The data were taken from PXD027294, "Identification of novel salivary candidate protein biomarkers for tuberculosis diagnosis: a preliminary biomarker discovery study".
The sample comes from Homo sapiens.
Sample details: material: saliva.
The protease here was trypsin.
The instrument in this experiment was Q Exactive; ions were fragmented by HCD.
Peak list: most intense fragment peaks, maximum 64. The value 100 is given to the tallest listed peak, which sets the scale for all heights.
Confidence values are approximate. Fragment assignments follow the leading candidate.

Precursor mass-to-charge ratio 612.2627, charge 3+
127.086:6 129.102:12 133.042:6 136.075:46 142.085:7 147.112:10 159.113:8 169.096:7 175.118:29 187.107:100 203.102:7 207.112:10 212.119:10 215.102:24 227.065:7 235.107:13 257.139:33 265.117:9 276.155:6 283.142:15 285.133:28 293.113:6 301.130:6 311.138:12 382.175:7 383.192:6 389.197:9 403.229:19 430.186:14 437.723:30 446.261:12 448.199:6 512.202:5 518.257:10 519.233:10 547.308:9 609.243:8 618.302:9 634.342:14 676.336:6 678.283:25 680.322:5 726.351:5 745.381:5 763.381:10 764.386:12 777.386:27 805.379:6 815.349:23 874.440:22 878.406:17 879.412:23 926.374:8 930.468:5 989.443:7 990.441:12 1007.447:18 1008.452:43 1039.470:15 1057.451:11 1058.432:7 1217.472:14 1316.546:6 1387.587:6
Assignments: 175.12 = y1 +R | 403.23 = y3 +ID | 518.26 = y4 +D | 678.28 = y5 +C[Carbamidomethyl] | 815.35 = y6 +H | 1057.45 = y8 +NQ | 1217.47 = y9 +C[Carbamidomethyl] | 609.24 = y9²⁺ | 1316.55 = y10 +V | 1387.59 = y11 +A | 285.13 = b2 +HF | 448.20 = b3 +Y | 519.23 = b4 +A | 618.30 = b5 +V | 926.37 = y7-NH3 | 430.19 = b3-H2O | 257.14 = a2 | 382.18 = int(FYA) | 133.04 = imm. C(cam) | 136.08 = imm. Y
Rank 1: HFYAVC[Carbamidomethyl]NQHC[Carbamidomethyl]DIDR
Reliability: 99%
Competing matches: -
Modifications: carbamidomethylation on C6 and carbamidomethylation on C10
Error: -0.7 ppm
Share of listed intensity explained: 34%
Bonds covered: 10 of 13
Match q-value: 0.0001
Protein: Mucin-5B (MUC5B, Q9HC84)
Residues: 4968-4981
Species: Homo sapiens
Measured neutral mass: 1833.766 Da
Termini: one end was not made by the enzyme
Residues the ladder does not order: H1-F2, N7-Q8, I12-D13